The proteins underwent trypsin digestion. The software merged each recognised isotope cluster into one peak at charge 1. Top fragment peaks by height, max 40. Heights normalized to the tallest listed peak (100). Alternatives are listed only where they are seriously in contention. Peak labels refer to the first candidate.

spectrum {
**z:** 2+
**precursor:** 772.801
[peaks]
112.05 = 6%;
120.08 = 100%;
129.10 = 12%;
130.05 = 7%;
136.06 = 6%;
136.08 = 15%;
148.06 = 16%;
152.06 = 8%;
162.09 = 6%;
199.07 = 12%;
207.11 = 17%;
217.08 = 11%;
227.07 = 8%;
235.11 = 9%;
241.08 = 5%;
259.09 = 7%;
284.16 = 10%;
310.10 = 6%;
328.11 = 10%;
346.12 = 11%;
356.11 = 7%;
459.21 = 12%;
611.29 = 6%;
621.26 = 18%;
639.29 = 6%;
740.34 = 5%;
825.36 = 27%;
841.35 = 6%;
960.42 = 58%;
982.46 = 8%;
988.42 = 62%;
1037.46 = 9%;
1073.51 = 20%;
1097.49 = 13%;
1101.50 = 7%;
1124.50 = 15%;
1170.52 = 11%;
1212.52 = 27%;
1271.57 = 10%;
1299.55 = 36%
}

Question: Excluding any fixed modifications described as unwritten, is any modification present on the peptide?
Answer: Yes, list phosphorylation on S10.

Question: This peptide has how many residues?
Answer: A total of 12 residues.

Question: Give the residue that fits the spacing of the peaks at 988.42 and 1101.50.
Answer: Subtraction gives 113.08, which matches the residue mass of leucine or isoleucine (L/I) (113.08).

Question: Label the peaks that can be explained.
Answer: 120.08: immonium F; 988.42: b8; 960.42: a8; 825.36: b7; 1212.52: y10-H3PO4; 1073.51: a9; 621.26: b5; 207.11: a2; 148.06: y1; 136.08: immonium Y; 1097.49: y9-H3PO4; 459.21: y4-H3PO4; 346.12: y3-H3PO4; 1170.52: b10-H3PO4; 235.11: b2; 982.46: y8-H3PO4; 259.09: y2-H2O; 130.05: y1-H2O; 1101.50: b9

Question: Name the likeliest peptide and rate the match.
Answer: FSDDRFGYIS[Phospho]EE (secure)